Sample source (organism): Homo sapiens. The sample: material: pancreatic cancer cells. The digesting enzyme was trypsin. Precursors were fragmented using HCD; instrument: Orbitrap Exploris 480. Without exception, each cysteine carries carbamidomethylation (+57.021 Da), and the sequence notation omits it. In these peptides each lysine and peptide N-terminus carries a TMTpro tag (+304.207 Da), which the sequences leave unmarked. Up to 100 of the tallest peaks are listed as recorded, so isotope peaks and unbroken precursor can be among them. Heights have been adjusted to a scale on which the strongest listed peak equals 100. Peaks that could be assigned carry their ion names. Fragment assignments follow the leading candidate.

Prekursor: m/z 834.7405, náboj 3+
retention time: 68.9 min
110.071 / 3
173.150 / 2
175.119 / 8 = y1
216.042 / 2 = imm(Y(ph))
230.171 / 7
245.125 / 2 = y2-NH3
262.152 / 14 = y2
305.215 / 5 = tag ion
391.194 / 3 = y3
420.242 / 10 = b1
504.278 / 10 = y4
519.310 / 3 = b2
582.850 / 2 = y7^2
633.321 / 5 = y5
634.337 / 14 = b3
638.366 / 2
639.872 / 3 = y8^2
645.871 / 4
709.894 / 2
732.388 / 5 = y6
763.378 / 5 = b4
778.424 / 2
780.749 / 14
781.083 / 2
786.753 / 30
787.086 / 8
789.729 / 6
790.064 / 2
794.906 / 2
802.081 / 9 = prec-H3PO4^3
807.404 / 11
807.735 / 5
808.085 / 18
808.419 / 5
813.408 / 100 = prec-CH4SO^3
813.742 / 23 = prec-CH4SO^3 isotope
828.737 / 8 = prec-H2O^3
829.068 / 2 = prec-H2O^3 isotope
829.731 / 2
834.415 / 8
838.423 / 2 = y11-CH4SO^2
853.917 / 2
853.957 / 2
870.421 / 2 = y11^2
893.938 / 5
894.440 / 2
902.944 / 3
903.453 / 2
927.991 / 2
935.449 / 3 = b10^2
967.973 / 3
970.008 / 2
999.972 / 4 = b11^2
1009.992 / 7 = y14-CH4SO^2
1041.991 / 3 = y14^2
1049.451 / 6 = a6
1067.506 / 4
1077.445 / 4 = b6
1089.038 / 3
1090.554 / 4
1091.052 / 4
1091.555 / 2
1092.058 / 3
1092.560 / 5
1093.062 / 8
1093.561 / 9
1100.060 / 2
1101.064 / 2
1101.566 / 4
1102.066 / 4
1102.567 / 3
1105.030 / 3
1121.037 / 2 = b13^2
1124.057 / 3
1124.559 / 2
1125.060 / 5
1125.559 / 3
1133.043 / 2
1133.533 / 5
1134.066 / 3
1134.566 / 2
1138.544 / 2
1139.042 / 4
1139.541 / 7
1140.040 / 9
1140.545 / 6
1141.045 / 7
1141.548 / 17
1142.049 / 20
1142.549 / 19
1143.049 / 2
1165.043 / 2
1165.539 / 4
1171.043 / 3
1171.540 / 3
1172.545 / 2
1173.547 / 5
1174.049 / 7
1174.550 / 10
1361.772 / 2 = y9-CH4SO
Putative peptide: DVDEAY[+79.9663]M[+15.9949]NKVELESR - high, 99%
Theoretical neutral mass: 2501.2006 Da; Explained intensity: 42%; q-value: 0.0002; Source protein: Keratin, type II cytoskeletal 8 (KRT8, P05787); Residues: 199-213; Taxon: Homo sapiens